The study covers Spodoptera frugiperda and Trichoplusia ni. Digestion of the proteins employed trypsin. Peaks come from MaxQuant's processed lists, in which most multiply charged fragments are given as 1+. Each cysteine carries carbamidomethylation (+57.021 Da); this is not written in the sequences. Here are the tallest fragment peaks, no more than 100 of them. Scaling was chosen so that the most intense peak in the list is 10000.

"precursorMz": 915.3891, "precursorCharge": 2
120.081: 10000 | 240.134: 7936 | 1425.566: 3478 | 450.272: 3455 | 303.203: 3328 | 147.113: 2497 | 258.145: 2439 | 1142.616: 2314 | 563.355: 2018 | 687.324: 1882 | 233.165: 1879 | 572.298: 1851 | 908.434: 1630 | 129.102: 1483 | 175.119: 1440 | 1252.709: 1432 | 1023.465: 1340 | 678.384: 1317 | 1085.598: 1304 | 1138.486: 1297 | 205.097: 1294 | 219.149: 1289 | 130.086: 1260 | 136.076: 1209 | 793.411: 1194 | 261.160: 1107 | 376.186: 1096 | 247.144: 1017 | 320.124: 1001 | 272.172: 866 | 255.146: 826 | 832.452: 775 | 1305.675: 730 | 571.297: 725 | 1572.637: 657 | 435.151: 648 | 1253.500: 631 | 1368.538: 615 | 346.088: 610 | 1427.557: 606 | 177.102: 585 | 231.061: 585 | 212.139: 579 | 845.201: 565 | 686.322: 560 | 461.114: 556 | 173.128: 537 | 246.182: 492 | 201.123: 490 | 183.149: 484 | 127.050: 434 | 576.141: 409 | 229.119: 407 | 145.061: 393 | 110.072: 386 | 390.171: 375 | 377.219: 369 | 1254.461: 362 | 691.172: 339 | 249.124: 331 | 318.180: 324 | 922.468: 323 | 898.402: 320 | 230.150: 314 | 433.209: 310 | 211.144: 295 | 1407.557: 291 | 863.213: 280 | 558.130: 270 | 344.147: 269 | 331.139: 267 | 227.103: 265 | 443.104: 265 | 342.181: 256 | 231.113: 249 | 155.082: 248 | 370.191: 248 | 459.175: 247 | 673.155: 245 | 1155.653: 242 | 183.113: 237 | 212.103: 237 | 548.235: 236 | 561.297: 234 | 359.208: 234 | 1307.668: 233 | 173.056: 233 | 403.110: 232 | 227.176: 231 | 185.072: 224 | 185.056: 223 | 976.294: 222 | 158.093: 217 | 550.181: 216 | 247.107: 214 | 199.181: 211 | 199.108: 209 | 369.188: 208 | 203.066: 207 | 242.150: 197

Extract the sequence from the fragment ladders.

The precursor, m/z 915.3891 with charge state 2+, has neutral mass 1828.764 Da.

We read the y series from the C-terminus, starting from water plus a proton (19.018):
y1 147.113: +128.095 = K
y2 246.182: +99.069 = V
y3 303.203: +57.021 = G
y4 450.272: +147.069 = F
y5 563.355: +113.083 = L/I
y6 678.384: +115.029 = D
y7 793.411: +115.027 = D
y8 908.434: +115.023 = D
y9 1023.465: +115.031 = D
y10 1138.486: +115.021 = D
y12 1368.538: +230.052 = perhaps D + D
y13 1425.566: +57.028 = G
y14 1572.637: +147.071 = F
Whole peptide (MH+) minus the last y ion: 257.13 = possibly A + W, or E + K, or R + T (order not shown)

From the N-terminus, the b series, with one proton (1.007) as its origin:
b2 145.061: +144.054 = possibly G + S (order not shown)
b3 258.145: +113.084 = L/I

What the steps support is [144.054]LFG[230.052]DDDDDLFGVK; they leave the rest open. L = Leu or Ile.

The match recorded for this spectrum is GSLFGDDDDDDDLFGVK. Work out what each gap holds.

GS accounts for the 144.054 gap (calc. 144.053).
DD accounts for the 230.052 gap (calc. 230.054).
Calculated mass 1828.764 Da; observed 1828.764 Da.

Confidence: near certain, 99%
Interpreted peaks:
Imm-F	120.08
b_2-H2O	127.05
y_1-H2O	129.10
y_1-NH3	130.09
b_2	145.06
y_1	147.11
internal GD	173.06
internal SL-CO	173.13
internal FG-CO	177.10
internal SL-H2O	183.11
internal SL	201.12
internal DD-CO	203.07
internal FG	205.10
internal DL	229.12
a_3	230.15
internal DD	231.06
internal LF-CO	233.17
b_3-H2O	240.13
y_2	246.18
b_3	258.15
internal LF	261.16
y_3	303.20
internal LFG	318.18
internal FGD	320.12
internal DDL	344.15
internal DDD	346.09
internal DLF	376.19
internal GDDD	403.11
internal LFGD	433.21
internal FGDD	435.15
y_4	450.27
internal DDDL	459.18
internal DDDD	461.11
y_5	563.36
y_6	678.38
y_7	793.41
y_8	908.43
y_9	1023.47
y_10	1138.49
y_12	1368.54
y_13-H2O	1407.56
y_13	1425.57
y_14	1572.64